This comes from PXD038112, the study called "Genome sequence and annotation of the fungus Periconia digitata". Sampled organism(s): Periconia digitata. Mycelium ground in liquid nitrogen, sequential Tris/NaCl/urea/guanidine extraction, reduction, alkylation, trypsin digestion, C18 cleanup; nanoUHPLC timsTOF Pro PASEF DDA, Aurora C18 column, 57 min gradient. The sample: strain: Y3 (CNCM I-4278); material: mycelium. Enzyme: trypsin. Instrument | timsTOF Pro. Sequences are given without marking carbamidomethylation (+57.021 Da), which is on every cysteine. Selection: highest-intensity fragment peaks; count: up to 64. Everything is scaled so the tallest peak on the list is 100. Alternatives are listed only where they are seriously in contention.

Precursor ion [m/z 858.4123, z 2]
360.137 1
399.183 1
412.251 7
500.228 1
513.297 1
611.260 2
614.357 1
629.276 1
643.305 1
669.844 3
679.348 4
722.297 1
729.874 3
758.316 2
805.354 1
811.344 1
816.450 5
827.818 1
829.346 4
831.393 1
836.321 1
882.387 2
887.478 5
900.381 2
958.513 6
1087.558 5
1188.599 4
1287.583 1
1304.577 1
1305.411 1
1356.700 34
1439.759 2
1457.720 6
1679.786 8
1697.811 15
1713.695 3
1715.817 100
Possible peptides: {"EETPATEAATTTTPPAK": "high"}
Elemental formula: C72H118N18O30; Calculated mass: 1714.8261 Da; Precursor mass error: -9.4 ppm; Explained intensity: 82%; Bond coverage: 10 of 16; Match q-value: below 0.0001; From protein: PH domain-containing protein (PDIGIT_LOCUS1095, A0A9W4U303); Location: 555-571; Species: Periconia digitata; Neutral mass: 1714.810 Da; Stretches of unproven order: P4-A5, P14-K17
Peaks accounted for: 412.251 -> y4, 513.297 -> y5, 614.357 -> y6, 816.450 -> y8, 887.478 -> y9, 958.513 -> y10, 1087.558 -> y11, 1188.599 -> y12, 1356.700 -> y14, 1457.720 -> y15, 360.137 -> b3, 629.276 -> b6, 758.316 -> b7, 829.346 -> b8, 900.381 -> b9, 1304.577 -> b13, 669.844 -> y14-18^2, 1439.759 -> y15-18, 611.260 -> b6-18, 811.344 -> b8-18, 882.387 -> b9-18, 1715.817 -> precursor, 399.183 -> int. ETPA